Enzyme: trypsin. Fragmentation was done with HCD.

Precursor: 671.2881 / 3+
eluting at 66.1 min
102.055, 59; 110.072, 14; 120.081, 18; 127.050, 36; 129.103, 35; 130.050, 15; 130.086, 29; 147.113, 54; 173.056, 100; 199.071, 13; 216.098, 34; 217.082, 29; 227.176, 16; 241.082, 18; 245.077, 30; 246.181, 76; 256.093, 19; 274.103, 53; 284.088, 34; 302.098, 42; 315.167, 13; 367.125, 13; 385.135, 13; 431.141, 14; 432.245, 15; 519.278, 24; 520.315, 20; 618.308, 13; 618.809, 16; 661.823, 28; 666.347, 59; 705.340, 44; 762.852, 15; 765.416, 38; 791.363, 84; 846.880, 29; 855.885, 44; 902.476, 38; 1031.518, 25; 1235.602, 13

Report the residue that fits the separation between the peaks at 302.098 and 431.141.
The two peaks differ by 129.043; this matches glutamate (E), residue mass 129.043.

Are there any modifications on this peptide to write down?
Modified: yes (deamidation on N2).

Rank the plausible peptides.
{"GN[Deamidated]EEGDSSGFEHVFSGEVK": "very high"}

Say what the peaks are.
173.056: b2, 791.363: y15++, 246.181: y2, 666.347: y6, 102.055: imm. E, 147.113: y1, 274.103: a3, 855.885: y16++, 705.340: y13++, 302.098: b3, 902.476: y8, 765.416: y7, 129.103: y1-H2O, 284.088: b3-H2O, 245.077: internal N[Deamidated]E, 130.086: y1-NH3, 846.880: y16-H2O++, 217.082: internal N[Deamidated]E-CO, 661.823: y12++, 1031.518: y9, 519.278: y5, 120.081: imm. F, 618.809: y11++ isotope, 762.852: y14++, 432.245: y4, 431.141: b4, 110.072: imm. H, 618.308: y11++, 1235.602: y11

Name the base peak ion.
The signal at m/z 173.056 is annotated b2: the first 2 residues (GN), charge 1+.

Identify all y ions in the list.
y1, y2, y4, y5, y6, y7, y8, y9, y11, y12, y13, y14, y15 and y16.

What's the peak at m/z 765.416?
m/z 765.416 = y7; the last 7 residues (VFSGEVK), charge 1+.